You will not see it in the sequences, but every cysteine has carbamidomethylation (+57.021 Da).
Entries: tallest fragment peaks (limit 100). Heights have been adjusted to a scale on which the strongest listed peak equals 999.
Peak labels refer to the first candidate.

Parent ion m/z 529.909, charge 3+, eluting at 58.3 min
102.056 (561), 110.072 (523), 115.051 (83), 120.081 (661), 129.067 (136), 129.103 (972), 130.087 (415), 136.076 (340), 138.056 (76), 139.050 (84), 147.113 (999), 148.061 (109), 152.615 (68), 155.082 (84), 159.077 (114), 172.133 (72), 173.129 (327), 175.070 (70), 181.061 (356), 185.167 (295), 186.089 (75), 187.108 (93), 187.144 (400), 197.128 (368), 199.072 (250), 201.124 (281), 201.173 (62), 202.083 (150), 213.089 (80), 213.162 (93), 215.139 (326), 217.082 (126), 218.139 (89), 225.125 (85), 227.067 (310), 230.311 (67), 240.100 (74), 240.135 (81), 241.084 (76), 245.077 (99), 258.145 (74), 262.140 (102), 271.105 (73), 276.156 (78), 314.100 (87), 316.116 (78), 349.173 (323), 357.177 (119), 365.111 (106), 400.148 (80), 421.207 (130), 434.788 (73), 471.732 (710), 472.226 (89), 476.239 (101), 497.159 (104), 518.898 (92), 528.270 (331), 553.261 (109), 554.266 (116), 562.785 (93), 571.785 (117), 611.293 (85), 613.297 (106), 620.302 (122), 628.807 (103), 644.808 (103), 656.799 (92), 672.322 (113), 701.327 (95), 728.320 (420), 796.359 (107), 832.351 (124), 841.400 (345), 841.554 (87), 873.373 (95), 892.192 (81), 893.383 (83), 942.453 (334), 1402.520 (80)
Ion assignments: y_1 +K 147.11 | y_2 +E 276.16 | y_4 +EA 476.24 | y_5 +H 613.30 | y_6 +N[+0.9840] 728.32 | y_7 +L 841.40 | y_7^2+ 421.21 | y_8 +T 942.45 | y_8^2+ 471.73 | y_9^2+ +L 528.27 | y_10^2+ +S 571.79 | y_11^2+ +N 628.81 | y_12^2+ +S 672.32 | b_2 +ED 245.08 | b_12^2+ 656.80 | y_1-H2O 129.10 | y_1-NH3 130.09 | y_2-H2O 258.15 | y_10-H2O^2+ 562.79 | y_11-NH3^2+ 620.30 | b_2-H2O 227.07 | b_3-H2O 314.10 | a_1 102.06 | a_2 217.08 | int SL-CO 173.13 | int LT-CO 187.14 | int LT-H2O 197.13 | int SL 201.12 | int SN 202.08 | int LT 215.14 | immonium H 110.07
Candidate peptides: {"EDSNSLTLN[+0.9840]HEAEK": "99%"}
Formula: C64H102N18O29; Monoisotopic mass: 1586.7060 Da; Matched intensity: 60%; Species: Homo sapiens; Order taken from the database: E1-D2, E11-A12

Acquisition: Organism(s): Homo sapiens. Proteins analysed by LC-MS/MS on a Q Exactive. Conditions of this sample: method: Q Exactive, LC-MS/MS. Enzyme: trypsin. These are HCD spectra.